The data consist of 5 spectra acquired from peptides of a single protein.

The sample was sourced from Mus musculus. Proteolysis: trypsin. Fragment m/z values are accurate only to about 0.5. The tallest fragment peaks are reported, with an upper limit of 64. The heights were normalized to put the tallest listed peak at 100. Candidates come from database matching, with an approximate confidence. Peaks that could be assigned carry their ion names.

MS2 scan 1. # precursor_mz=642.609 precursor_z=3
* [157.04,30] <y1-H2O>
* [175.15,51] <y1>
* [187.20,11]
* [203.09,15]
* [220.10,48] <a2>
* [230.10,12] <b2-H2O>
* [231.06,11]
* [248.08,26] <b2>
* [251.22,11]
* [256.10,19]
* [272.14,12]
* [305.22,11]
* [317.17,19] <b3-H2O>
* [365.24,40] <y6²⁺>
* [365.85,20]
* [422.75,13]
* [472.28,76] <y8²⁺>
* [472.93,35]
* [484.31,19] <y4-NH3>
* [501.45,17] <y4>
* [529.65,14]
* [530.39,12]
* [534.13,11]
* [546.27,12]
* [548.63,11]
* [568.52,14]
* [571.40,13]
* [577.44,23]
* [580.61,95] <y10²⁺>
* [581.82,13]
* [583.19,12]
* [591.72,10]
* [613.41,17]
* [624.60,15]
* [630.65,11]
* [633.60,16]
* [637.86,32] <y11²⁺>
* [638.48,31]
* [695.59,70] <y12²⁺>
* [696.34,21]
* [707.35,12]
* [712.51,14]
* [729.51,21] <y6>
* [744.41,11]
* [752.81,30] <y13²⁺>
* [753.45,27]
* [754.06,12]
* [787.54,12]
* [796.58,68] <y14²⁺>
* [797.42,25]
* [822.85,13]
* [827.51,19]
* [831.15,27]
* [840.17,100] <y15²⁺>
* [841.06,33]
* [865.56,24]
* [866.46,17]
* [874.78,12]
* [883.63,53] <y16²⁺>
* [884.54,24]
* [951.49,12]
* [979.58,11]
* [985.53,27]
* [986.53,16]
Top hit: C[+57.0215]SSSDDDTDVDVEGLRR [0.99]

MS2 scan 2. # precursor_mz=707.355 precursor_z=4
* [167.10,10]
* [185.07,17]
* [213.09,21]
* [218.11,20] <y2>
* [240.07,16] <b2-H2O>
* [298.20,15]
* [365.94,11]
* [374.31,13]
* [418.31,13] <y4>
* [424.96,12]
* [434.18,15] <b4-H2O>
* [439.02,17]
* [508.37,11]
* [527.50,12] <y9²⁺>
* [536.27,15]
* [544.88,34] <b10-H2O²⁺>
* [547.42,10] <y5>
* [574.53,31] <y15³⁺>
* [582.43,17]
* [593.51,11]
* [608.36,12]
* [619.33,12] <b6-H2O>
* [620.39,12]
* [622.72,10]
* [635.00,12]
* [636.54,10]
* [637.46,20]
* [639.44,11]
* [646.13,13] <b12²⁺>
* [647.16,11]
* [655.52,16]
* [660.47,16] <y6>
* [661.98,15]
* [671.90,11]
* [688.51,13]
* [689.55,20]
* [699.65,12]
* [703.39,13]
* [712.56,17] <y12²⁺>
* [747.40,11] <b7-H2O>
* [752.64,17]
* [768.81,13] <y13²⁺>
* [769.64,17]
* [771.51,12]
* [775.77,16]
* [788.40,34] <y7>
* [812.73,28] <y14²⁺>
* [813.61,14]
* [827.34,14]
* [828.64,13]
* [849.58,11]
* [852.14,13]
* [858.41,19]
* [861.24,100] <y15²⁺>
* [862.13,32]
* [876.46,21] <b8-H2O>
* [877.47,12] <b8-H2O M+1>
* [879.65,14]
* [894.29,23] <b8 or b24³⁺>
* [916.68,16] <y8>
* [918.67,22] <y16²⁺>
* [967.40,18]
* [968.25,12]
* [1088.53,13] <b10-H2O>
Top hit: EQGHKGQEPDPSLLEQHKQLEAEAK [0.99]

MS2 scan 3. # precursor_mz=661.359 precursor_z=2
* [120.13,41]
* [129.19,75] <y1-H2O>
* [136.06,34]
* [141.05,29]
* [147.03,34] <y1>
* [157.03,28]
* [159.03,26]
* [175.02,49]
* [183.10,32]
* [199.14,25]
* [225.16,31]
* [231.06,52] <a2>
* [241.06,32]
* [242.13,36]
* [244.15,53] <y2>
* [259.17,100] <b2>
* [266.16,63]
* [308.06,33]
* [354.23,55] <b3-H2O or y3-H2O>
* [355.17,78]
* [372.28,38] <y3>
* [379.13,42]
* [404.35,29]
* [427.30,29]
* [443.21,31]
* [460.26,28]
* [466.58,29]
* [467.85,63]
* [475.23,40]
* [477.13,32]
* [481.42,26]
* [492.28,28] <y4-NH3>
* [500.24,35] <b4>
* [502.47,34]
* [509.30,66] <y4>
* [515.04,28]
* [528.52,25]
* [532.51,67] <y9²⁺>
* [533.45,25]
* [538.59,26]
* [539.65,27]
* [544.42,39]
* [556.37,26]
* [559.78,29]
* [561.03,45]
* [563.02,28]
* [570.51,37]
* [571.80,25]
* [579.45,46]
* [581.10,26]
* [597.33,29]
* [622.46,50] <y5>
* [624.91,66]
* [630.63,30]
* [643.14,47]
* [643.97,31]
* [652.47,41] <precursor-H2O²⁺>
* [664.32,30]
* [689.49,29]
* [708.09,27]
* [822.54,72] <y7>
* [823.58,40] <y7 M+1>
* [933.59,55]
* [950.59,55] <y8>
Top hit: EELQSLLHQPK [0.99]

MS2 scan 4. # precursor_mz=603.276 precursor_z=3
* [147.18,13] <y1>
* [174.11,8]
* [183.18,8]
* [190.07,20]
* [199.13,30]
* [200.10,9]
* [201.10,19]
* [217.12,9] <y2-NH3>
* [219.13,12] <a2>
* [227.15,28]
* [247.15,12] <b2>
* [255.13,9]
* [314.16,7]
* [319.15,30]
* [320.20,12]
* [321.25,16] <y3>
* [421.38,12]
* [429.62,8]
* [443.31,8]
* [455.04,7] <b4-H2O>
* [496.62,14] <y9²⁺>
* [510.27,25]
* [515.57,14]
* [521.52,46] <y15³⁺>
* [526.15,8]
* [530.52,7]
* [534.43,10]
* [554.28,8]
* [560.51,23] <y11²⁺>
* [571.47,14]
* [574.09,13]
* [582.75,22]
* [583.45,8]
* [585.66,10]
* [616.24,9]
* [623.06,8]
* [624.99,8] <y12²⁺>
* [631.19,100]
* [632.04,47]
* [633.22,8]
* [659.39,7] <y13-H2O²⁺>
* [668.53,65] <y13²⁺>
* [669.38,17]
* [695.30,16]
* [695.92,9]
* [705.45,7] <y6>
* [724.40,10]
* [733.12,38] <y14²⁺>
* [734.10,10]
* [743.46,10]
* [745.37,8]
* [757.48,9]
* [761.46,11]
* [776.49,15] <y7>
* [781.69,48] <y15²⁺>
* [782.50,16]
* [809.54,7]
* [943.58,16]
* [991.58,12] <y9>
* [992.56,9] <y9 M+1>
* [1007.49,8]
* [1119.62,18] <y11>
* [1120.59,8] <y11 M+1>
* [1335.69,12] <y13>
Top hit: MDPESEGASQALRDSSK [0.99]

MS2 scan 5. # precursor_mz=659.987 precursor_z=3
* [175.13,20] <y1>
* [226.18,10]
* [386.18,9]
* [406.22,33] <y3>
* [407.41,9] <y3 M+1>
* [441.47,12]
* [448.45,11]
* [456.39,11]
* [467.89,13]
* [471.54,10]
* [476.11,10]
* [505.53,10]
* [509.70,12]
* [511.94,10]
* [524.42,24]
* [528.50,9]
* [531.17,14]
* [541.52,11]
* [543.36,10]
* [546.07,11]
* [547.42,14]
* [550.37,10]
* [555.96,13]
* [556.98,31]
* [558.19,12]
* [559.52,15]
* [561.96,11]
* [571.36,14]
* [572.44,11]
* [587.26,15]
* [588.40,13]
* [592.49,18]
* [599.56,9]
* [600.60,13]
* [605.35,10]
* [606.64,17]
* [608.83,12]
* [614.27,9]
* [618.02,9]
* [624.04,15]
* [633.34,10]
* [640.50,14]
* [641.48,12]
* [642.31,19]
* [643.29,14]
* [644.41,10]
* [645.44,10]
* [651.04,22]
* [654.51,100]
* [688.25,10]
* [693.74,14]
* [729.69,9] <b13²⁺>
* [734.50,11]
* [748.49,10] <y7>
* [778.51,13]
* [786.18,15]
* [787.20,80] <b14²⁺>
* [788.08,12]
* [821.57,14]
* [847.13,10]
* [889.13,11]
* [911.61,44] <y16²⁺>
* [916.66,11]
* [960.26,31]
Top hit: RKYRPPQGC[+57.0215]SGVADC[+57.0215]AR [0.99]

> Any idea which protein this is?
Pre-B-cell leukemia transcription factor-interacting protein 1 (Pbxip1, Q3TVI8).

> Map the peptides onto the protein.
MDPESEGASQALRDSSK (30-46), CSSSDDDTDVDVEGLRR (141-157), EELQSLLHQPK (294-304), EQGHKGQEPDPSLLEQHKQLEAEAK (368-392), RKYRPPQGCSGVADCAR (576-592).

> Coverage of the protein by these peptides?
Sequence coverage is 12% (87 of 727 residues).